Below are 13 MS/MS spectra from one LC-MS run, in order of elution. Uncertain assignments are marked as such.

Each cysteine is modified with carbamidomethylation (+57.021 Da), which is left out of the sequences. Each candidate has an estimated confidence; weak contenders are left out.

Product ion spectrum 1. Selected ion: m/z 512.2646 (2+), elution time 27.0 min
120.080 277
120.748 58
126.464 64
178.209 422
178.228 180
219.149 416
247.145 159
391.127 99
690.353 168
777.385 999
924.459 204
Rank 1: VFSGK[GG]SER, probability 0.90
Modified residues: a diglycine remnant of ubiquitin on K5
Chemical formula: C43H70N14O15
Explained intensity: 73%
Bonds covered: 3 of 7
Taxon: Homo sapiens
Residues the ladder does not order: G4-R8
Fragment assignments: {"y5": 690.353, "y6": 777.385, "y7": 924.459, "b2": 247.145, "a2": 219.149, "imm. F": 120.080}

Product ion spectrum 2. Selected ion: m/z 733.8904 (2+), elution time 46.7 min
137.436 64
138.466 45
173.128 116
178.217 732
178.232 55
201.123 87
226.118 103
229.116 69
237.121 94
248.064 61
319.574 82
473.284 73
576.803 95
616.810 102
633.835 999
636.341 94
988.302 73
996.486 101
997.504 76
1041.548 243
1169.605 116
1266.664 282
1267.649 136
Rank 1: TVPQYK[GG]YAAGVR, probability 0.90
Modified residues: a diglycine remnant of ubiquitin on K6
Chemical formula: C66H103N19O19
Explained intensity: 54%
Bonds covered: 5 of 11
Taxon: Homo sapiens
Residues the ladder does not order: T1-V2, Y5-K6, A8-R12
Fragment assignments: {"y5": 473.284, "y6": 636.341, "y8": 1041.548, "y9": 1169.605, "y10": 1266.664, "y10^2": 633.835, "b2": 201.123, "a2": 173.128, "PQ internal": 226.118}

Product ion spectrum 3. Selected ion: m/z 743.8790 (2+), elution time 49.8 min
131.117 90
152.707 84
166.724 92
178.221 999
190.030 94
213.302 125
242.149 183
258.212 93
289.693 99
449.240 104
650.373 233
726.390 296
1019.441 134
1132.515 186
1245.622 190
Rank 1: LQLLEDDK[GG]ENR, probability 0.90
Modified residues: a diglycine remnant of ubiquitin on K8
Chemical formula: C61H103N19O24
Explained intensity: 23%
Bonds covered: 3 of 10
Taxon: Homo sapiens
Residues the ladder does not order: L1-Q2, E5-R11
Fragment assignments: {"y7": 1019.441, "y8": 1132.515, "y9": 1245.622, "b2": 242.149}

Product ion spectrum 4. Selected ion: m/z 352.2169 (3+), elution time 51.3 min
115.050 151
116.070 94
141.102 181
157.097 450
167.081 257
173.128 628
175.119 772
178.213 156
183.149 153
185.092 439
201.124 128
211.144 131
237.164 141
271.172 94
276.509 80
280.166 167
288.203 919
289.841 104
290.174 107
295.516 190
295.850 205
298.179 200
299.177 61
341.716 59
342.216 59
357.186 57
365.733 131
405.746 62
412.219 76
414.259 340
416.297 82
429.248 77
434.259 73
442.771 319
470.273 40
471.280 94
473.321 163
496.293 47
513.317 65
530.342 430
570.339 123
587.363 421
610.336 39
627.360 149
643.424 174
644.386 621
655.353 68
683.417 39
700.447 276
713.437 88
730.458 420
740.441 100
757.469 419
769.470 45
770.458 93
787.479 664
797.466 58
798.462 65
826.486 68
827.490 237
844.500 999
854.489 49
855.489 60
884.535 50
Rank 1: LPSLNK[GG]LR, probability 0.99
Modified residues: a diglycine remnant of ubiquitin on K6
Chemical formula: C46H83N15O13
Explained intensity: 55%
Bonds covered: 7 of 7
Taxon: Homo sapiens
Residues the ladder does not order: none
Fragment assignments: {"y1": 175.119, "y2": 288.203, "y3": 530.342, "y4": 644.386, "y5": 757.469, "y6": 844.500, "y7^2": 471.280, "b2": 211.144, "b3": 298.179, "y3-NH3": 513.317, "y4-NH3": 627.360, "y5-NH3": 740.441, "y6-H2O": 826.486, "b3-H2O": 280.166, "a2": 183.149, "PS-CO internal": 157.097, "PS-H2O internal": 167.081, "SL-CO internal": 173.128, "PS internal": 185.092, "SL internal": 201.124, "NK[GG] internal": 357.186, "PSLN internal": 412.219, "LNK[GG] internal": 470.273}

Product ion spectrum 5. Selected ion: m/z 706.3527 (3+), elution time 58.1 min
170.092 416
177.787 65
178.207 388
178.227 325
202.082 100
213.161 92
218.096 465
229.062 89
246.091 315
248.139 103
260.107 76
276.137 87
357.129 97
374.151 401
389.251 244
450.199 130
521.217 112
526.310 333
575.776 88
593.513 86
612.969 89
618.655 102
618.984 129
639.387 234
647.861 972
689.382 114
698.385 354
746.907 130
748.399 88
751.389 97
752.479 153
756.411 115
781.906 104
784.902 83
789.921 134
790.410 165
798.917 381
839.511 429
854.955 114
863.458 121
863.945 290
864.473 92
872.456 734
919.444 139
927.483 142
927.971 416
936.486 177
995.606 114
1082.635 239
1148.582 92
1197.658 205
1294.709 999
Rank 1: NMQFSNTPDSGVSLLHK[GG]K, probability 0.98
Modified residues: a diglycine remnant of ubiquitin on K17
Chemical formula: C90H145N27O30S
Explained intensity: 73%
Bonds covered: 13 of 17
Taxon: Homo sapiens
Residues the ladder does not order: N1-M2, S5-N6, G11-V12, K17-K18
Fragment assignments: {"y2": 389.251, "y3": 526.310, "y4": 639.387, "y5": 752.479, "y6": 839.511, "y8": 995.606, "y9": 1082.635, "y10": 1197.658, "y11": 1294.709, "y11^2": 647.861, "y12^2": 698.385, "y14^2": 798.917, "y15^2": 872.456, "y16^2": 936.486, "b2": 246.091, "b3": 374.151, "b4": 521.217, "y12-H2O^2": 689.382, "y14-H2O^2": 789.921, "y14-NH3^2": 790.410, "y15-H2O^2": 863.458, "y15-NH3^2": 863.945, "y16-H2O^2": 927.483, "y16-NH3^2": 927.971, "b2-NH3": 229.062, "a2": 218.096, "SN internal": 202.082, "MQ internal": 260.107, "FSNT internal": 450.199}

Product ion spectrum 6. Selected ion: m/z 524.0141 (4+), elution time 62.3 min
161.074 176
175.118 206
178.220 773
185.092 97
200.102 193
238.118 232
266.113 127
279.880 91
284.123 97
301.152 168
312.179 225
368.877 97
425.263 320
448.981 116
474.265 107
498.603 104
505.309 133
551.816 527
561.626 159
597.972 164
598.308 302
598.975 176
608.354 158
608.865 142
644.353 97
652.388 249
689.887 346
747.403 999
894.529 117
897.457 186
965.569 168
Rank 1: [Gln->pyro-Glu]-QTAQGMDYLHAK[GG]NIIHR, probability 0.99
Modified residues: cyclisation to pyroglutamate on the N-terminus and a diglycine remnant of ubiquitin on K12
Chemical formula: C90H141N29O27S
Explained intensity: 58%
Bonds covered: 11 of 16
Residues the ladder does not order: Q1-A3, Q4-M6, N13-I14
Fragment assignments: {"y1": 175.118, "y2": 312.179, "y3": 425.263, "y5": 652.388, "y6": 894.529, "y7": 965.569, "y8^2": 551.816, "y9^2": 608.354, "y10^2": 689.887, "y11^2": 747.403, "y11^3": 498.603, "b3": 284.123, "b3-H2O": 266.113, "a2": 185.092, "AQ internal": 200.102, "TAQ internal": 301.152}

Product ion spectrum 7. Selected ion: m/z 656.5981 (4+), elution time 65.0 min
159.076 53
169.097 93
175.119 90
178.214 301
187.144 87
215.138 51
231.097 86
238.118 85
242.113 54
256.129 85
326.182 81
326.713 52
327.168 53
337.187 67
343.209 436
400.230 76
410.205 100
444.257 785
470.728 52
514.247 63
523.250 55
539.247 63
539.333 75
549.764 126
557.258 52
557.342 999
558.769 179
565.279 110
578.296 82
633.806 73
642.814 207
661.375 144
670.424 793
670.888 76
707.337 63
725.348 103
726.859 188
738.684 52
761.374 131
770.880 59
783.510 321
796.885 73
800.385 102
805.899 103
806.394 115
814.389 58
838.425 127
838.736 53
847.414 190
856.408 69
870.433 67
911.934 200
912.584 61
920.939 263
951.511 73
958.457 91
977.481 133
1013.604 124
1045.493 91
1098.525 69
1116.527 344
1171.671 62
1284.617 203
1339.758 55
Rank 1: GDKADK[GG]ASASAPAPASATEILLTPAR, probability 0.50; alternatively GDK[GG]ADKASASAPAPASATEILLTPAR, probability 0.50
The peaks do not settle the modification site.
Taxon: Homo sapiens
Fragment assignments, taking the likeliest candidate: {"y1": 175.119, "y3": 343.209, "y4": 444.257, "y5": 557.342, "y6": 670.424, "y7": 783.510, "y9": 1013.604, "y11": 1171.671, "y13": 1339.758, "b7": 800.385, "b9": 958.457, "b10": 1045.493, "b10^2": 523.250, "b11": 1116.527, "b11^2": 558.769, "b13": 1284.617, "b13^2": 642.814, "b15^2": 726.859, "b17^2": 805.899, "b19^2": 920.939, "b20^2": 977.481, "y3-NH3": 326.182, "y5-H2O": 539.333, "y6-H2O^2": 326.713, "y13-H2O^2": 661.375, "b9-H2O^2": 470.728, "b10-H2O^2": 514.247, "b11-H2O": 1098.525, "b11-H2O^2": 549.764, "b13-H2O^2": 633.806, "b16-H2O^2": 761.374, "b17-H2O^2": 796.885, "b18-H2O^2": 847.414, "b19-H2O^2": 911.934, "AS internal": 159.076, "AP internal": 169.097, "LT-CO internal": 187.144, "LT internal": 215.138, "TE internal": 231.097, "SAP-H2O internal": 238.118, "SAP internal": 256.129, "ASAP internal": 327.168, "APAP internal": 337.187, "PASATE internal": 557.258, "b17^2+i": 806.394}

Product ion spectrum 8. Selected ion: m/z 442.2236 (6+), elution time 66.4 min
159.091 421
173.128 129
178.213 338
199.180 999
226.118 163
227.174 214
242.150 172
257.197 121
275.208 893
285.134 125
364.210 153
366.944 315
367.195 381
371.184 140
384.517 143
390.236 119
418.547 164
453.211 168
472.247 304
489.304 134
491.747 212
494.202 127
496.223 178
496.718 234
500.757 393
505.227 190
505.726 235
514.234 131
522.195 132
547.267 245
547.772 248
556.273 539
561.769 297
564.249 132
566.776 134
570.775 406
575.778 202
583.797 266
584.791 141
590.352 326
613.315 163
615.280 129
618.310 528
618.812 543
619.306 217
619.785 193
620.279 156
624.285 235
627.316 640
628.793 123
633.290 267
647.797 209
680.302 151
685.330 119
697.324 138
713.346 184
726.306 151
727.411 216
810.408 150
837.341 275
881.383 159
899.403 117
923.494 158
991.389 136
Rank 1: [Acetyl]-RAPM[Oxidation]LQK[GG]QQAPRMDTPPPEER, probability 0.35; alternatively [Acetyl]-RAPMLQK[GG]QQAPRM[Oxidation]DTPPPEER, probability 0.05; alternatively anything else, probability 0.60
The peaks do not settle the modification site.
Fragment assignments, taking the likeliest candidate: {"b4": 514.234, "b5": 627.316, "b9^3": 418.547, "b9-H2O^2": 618.310, "b9-NH3^2": 618.812}

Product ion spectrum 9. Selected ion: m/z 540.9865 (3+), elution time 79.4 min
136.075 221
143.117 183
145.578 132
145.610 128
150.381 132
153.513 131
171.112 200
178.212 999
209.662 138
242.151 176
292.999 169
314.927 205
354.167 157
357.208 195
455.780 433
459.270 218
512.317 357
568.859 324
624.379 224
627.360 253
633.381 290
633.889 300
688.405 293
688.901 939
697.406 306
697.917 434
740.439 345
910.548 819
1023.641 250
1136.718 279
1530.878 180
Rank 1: GGIQELIGLIKHTK[GG], probability 0.50; alternatively GGIQELIGLIK[GG]HTK, probability 0.45
The peaks do not settle the modification site.
Taxon: Homo sapiens
Fragment assignments, taking the likeliest candidate: {"y4": 627.360, "y5": 740.439, "y7": 910.548, "y7^2": 455.780, "y8": 1023.641, "y8^2": 512.317, "y9": 1136.718, "y9^2": 568.859, "y10^2": 633.381, "y11^2": 697.406, "y10-H2O^2": 624.379, "y11-H2O^2": 688.405, "y11-NH3^2": 688.901, "GI-CO internal": 143.117, "GI internal": 171.112, "IQ internal": 242.151, "y10^2+i": 633.889}

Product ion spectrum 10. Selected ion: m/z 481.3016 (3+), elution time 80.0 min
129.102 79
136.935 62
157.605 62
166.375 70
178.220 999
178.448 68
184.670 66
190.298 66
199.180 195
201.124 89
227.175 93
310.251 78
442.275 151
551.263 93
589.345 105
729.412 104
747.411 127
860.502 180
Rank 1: LLLK[GG]LGTFGPLR, probability 0.90
Modified residues: a diglycine remnant of ubiquitin on K4
Chemical formula: C68H116N18O16
Explained intensity: 32%
Bonds covered: 5 of 11
Taxon: Homo sapiens
Residues the ladder does not order: L3-K4, G6-T7, G9-R12
Fragment assignments: {"y4": 442.275, "y5": 589.345, "y7": 747.411, "y8": 860.502, "b2": 227.175, "a2": 199.180}

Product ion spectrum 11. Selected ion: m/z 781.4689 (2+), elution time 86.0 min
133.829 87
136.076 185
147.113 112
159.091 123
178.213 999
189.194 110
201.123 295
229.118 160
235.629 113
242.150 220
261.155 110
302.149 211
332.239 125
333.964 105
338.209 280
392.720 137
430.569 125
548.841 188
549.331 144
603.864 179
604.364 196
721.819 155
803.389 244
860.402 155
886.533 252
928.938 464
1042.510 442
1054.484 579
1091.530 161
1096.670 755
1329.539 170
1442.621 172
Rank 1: [Gln->pyro-Glu]-QLIQPIAEK[GG]IIAK, probability 0.55; alternatively [Gln->pyro-Glu]-QLIQPIAEKIIAK[GG], probability 0.35
The peaks do not settle the modification site.
Taxon: Homo sapiens
Fragment assignments, taking the likeliest candidate: {"y1": 147.113, "y7": 886.533, "y9": 1096.670, "y9^2": 548.841, "b3": 338.209, "y2-NH3": 201.123, "y10-H2O^2": 603.864, "y10-H2O^2+i": 604.364}

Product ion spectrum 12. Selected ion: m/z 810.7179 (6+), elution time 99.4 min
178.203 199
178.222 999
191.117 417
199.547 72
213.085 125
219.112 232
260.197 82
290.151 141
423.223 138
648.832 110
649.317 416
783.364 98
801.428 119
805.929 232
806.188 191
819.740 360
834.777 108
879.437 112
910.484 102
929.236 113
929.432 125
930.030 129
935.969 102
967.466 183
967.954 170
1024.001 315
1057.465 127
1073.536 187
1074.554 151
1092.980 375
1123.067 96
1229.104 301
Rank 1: AFALNDLDDYEKHFTVMNYDPDVVLK[GG]QVHCEEFIPEFEK, probability 0.60; alternatively anything else, probability 0.40
Fragment assignments: {"y3": 423.223, "y5": 649.317, "y14^2": 967.466, "y15^2": 1024.001, "y16^2": 1073.536, "y17^2": 1123.067, "y19^2": 1229.104, "y19^3": 819.740, "b2": 219.112, "b3": 290.151, "a2": 191.117, "DP internal": 213.085}

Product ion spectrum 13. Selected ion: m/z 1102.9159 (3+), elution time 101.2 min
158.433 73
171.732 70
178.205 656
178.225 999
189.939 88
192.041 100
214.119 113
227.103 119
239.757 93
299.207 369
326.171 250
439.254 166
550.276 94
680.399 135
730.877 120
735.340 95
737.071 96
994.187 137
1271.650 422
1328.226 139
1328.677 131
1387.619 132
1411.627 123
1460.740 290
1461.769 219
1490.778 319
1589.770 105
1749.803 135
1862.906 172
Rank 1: VGGIPEVLPENLIILCEPSVK[GG]SLCEGLEK, probability 0.60; alternatively VGGIPEVLPENLIILCEPSVKSLCEGLEK[GG], probability 0.30
The peaks do not settle the modification site.
Taxon: Homo sapiens
Fragment assignments, taking the likeliest candidate: {"y6": 735.340, "y12": 1460.740, "y12^2": 730.877, "y13": 1589.770, "y14": 1749.803, "y15": 1862.906, "y21^2": 1271.650, "y25^2": 1490.778, "b3": 214.119, "PEV internal": 326.171, "IPEV internal": 439.254, "PENLII internal": 680.399}

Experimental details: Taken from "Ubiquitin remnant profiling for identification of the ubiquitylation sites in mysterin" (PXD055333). Sample origin: Homo sapiens. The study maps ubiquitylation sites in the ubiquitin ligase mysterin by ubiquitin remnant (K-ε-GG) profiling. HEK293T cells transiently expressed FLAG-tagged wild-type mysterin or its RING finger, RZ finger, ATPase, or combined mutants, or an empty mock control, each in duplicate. Experimental condition: strain: HEK293T; material: cells; genotype: mysterin RING finger mutant (H4014N) overexpression; extract: K-ε-GG ubiquitin remnant peptide enrichment. Proteolysis was carried out with trypsin. MS2 spectra: HCD, acquired on Orbitrap Fusion Lumos.